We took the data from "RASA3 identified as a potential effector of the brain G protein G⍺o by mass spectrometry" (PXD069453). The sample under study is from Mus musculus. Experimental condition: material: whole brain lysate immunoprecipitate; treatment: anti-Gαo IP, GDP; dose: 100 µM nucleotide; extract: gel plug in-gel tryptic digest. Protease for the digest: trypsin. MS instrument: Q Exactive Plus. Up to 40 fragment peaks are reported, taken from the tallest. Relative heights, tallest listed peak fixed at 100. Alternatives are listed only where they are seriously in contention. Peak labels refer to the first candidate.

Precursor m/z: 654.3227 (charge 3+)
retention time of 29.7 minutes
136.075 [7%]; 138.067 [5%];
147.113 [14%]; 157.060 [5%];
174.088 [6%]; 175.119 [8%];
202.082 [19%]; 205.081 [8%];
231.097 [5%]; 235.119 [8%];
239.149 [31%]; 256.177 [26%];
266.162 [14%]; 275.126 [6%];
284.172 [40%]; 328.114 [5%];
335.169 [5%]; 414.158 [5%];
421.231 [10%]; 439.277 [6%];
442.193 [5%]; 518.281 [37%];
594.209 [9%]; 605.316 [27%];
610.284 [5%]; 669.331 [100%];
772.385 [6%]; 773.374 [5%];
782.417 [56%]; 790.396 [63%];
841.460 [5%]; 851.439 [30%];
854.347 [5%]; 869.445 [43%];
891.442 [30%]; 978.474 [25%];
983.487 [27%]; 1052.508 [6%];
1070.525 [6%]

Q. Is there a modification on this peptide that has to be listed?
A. No modification to report.

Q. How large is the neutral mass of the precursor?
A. Take the m/z, subtract 1.00728, multiply what remains by 3, and you get 1959.946 Da.

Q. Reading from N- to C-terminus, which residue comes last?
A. Lysine, i.e. K.

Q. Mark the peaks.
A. {"y1": 147.113, "NS-CO internal": 174.088, "NS internal": 202.082, "PH internal": 235.119, "b2-NH3": 239.149, "b2": 256.177, "y2-H2O": 266.162, "HH internal": 275.126, "y2": 284.172, "b6²⁺": 335.169, "y3": 421.231, "y4": 518.281, "y5": 605.316, "b6": 669.331, "y7-H2O": 772.385, "y7-NH3": 773.374, "b7": 782.417, "y7": 790.396, "b8-H2O": 851.439, "b8": 869.445, "y8": 891.442, "y9": 978.474, "b9": 983.487, "b10-H2O": 1052.508, "b10": 1070.525}

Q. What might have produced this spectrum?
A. VRPNSDLSNSTGQSPHHK
Reliability: 99%

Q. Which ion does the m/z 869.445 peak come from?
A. The signal at m/z 869.445 corresponds to b8, namely the first 8 residues (VRPNSDLS), charge 1+.